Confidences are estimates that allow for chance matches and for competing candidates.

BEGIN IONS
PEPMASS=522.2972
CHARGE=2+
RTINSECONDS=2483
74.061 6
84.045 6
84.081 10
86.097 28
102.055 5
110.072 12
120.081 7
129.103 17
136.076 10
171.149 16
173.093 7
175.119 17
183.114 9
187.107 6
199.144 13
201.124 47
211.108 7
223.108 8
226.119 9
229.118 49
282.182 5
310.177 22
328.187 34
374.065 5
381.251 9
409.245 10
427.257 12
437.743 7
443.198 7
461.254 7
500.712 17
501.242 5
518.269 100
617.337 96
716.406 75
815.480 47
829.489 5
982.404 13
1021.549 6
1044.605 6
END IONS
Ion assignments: 175.119 is y1; 518.269 is y5; 617.337 is y6; 716.406 is y7; 815.480 is y8; 229.118 is b2; 328.187 is b3; 427.257 is b4; 501.242 is y5-NH3; 211.108 is b2-H2O; 310.177 is b3-H2O; 409.245 is b4-H2O; 102.055 is a1; 201.124 is a2; 171.149 is internal VV-CO; 173.093 is internal AT; 199.144 is internal VV; 74.061 is imm T; 84.045 is imm E-H2O
Best hit: EVVVVGATNR, probability 99%
Modifications: none
Bond coverage: 5 of 9
Source protein: ATPase family gene 2 protein homolog B (AFG2B, Q9BVQ7)
Protein positions: 337-346
Organism: Homo sapiens
Order not fixed by the main ion series: E1-V2, G6-N9

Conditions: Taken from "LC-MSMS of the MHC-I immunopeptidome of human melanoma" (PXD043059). In terms of species, the sample is from Homo sapiens. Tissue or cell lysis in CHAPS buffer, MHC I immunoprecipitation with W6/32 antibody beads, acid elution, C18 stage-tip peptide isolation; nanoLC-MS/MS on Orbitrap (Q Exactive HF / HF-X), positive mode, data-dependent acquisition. Proteolytic digestion was not part of the sample preparation.